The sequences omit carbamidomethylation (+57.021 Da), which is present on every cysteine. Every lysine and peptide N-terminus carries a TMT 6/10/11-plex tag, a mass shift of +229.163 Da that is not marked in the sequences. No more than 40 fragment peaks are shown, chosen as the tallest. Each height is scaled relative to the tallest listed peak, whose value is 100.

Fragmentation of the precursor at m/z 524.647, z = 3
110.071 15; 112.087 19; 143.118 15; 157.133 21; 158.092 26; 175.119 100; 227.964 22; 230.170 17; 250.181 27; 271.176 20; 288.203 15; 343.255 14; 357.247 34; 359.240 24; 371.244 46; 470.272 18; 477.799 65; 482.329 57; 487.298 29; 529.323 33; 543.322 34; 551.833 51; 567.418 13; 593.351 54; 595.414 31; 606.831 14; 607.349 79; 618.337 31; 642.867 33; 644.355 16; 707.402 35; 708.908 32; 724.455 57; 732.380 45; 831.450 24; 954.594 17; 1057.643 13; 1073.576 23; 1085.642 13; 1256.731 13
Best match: LRLEVNMQALR
Match confidence: secure
PTMs: only the fixed ones
Formula: C65[13C]4H123N20[15N]O18S
Bonds covered: 9 of 10
From protein: Myosin heavy chain, non-muscle (zip, Q99323)
Position in protein: 1647-1657
Species: Drosophila melanogaster
Identified fragments: 112.087: immonium R-NH3; 158.092: y1-NH3; 175.119: y1; 230.170: whole tag; 250.181: b2²⁺; 271.176: y2-NH3; 288.203: y2; 343.255: b1; 359.240: y3; 371.244: b4²⁺; 470.272: y4-NH3; 477.799: b6²⁺; 482.329: b2-NH3; 487.298: y4; 543.322: b7²⁺; 595.414: b3-NH3; 606.831: y10-NH3²⁺; 607.349: b8²⁺; 618.337: y5; 642.867: b9²⁺; 724.455: b4-NH3; 732.380: y6; 831.450: y7; 954.594: b6; 1057.643: a7; 1073.576: y9; 1085.642: b7

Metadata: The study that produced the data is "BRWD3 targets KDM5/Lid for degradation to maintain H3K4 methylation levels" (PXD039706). Origin (species): Drosophila melanogaster. The proteins underwent trypsin digestion. How were the spectra acquired? On Orbitrap Fusion, using HCD.